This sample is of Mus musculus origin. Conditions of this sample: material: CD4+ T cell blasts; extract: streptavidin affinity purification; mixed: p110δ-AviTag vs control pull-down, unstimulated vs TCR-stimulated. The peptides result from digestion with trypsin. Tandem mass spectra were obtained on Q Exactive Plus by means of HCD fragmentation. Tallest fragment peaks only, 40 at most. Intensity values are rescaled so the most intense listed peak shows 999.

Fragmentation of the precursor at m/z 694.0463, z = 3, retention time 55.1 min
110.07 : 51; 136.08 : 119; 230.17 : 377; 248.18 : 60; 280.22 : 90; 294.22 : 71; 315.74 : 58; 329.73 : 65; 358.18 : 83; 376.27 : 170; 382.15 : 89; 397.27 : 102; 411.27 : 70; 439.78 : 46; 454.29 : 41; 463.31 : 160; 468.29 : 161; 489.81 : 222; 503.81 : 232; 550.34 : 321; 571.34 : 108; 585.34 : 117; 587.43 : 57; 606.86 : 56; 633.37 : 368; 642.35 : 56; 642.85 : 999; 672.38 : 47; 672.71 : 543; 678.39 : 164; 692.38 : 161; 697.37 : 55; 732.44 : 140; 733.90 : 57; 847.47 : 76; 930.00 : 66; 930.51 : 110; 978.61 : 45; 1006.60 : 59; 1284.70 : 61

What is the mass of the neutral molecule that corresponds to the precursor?
By the relation M = (m/z − 1.00728) × 3, M is 2079.117 Da.

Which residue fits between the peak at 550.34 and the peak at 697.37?
The residue matching the gap of 147.03 is methionine (M) with oxidation, residue mass 147.04.

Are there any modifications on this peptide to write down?
Yes (a TMT 6/10/11-plex tag on the N-terminus, a TMT 6/10/11-plex tag on K1, oxidation on M10 and a TMT 6/10/11-plex tag on K13).

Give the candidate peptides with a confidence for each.
[TMT6plex]-K[TMT6plex]AYGGAYDVM[Oxidation]SSK[TMT6plex] (confidence 0.99)

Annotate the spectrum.
642.85 -> b8^2, 672.71 -> parent-CH4SO^3, 230.17 -> cleaved tag, 633.37 -> y4-CH4SO, 550.34 -> y3, 503.81 -> b6^2, 376.27 -> y1, 468.29 -> b5^2, 692.38 -> b9^2, 463.31 -> y2, 732.44 -> y5-CH4SO, 136.08 -> imm Y, 585.34 -> b7^2, 847.47 -> y6-CH4SO, 294.22 -> b1^2, 411.27 -> b3^2, 329.73 -> b2^2, 1284.70 -> b8, 1006.60 -> b6, 587.43 -> b1, 697.37 -> y4, 439.78 -> b4^2, 978.61 -> a6

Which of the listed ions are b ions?
b1, b2, b3, b4, b5, b6, b7, b8 and b9.

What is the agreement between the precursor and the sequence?
A theoretical m/z of 694.0499 puts the error at -5.2 ppm.

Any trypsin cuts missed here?
1 missed: after K1.